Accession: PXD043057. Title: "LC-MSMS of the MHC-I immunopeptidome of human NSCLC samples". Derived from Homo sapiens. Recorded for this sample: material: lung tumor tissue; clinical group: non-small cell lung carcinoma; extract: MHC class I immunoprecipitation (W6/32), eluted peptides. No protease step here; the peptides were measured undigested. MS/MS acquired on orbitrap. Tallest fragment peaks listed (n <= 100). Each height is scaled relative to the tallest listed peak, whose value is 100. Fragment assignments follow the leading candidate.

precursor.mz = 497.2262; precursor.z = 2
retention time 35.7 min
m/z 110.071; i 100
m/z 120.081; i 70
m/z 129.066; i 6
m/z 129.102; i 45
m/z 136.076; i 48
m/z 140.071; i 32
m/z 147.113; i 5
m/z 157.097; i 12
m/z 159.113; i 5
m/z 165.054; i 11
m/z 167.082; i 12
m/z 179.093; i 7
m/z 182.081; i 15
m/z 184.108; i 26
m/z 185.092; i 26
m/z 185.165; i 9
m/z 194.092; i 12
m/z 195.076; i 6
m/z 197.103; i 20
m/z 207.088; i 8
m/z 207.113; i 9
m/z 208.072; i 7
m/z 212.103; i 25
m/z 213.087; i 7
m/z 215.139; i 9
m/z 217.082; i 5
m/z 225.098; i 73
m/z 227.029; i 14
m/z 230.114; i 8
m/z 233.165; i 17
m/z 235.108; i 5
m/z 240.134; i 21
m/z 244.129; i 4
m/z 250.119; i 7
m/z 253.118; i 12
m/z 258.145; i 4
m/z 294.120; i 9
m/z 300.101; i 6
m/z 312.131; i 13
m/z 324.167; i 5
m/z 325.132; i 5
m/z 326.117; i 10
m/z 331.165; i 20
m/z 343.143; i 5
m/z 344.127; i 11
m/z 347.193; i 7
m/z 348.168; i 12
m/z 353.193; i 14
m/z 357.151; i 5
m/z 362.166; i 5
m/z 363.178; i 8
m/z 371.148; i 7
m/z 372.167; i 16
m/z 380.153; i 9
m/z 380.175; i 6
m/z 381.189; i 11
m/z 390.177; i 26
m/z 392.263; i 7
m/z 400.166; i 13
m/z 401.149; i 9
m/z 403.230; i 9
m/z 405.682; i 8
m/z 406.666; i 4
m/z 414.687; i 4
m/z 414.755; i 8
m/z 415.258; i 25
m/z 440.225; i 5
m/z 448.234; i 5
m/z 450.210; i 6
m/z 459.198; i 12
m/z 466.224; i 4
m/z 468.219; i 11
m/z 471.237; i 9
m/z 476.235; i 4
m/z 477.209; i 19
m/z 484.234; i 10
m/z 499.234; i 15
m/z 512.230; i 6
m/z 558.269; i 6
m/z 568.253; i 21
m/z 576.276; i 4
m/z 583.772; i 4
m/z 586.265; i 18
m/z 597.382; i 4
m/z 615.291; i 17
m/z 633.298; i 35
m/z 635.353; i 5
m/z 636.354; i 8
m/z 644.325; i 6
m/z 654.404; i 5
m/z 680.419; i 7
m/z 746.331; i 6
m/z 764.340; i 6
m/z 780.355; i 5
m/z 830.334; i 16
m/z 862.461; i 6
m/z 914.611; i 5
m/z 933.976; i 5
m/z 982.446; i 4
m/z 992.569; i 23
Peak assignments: 253.118 y2+ +SF; 390.177 y3+ +H; 477.209 y4+ +S; 576.276 y5+ +V; 633.298 y6+ +G; 764.340 y7+ +M; 230.114 b2+ +QT; 414.687 b8++; 235.108 y2-H2O+; 372.167 y3-H2O+; 459.198 y4-H2O+; 558.269 y5-H2O+; 615.291 y6-H2O+; 746.331 y7-H2O+; 212.103 b2-H2O+; 213.087 b2-NH3+; 343.143 b3-H2O+; 344.127 b3-NH3+; 400.166 b4-H2O+; 401.149 b4-NH3+; 499.234 b5-H2O+; 586.265 b6-H2O+; 362.166 b7-H2O++; 405.682 b8-H2O++; 244.129 internal GVS; 294.120 internal SHS-H2O; 312.131 internal SHS; 324.167 internal VSH; 381.189 internal GVSH; 110.071 H immonium; 120.081 F immonium
First choice: QTMGVSHSF [near certain]
Modifications: none
Theoretical neutral mass: 992.4386 Da
Precursor error: -0.7 ppm
Share of listed intensity explained: 38%
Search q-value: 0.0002
Observed mass: 992.438 Da
Stretches of unproven order: Q1-T2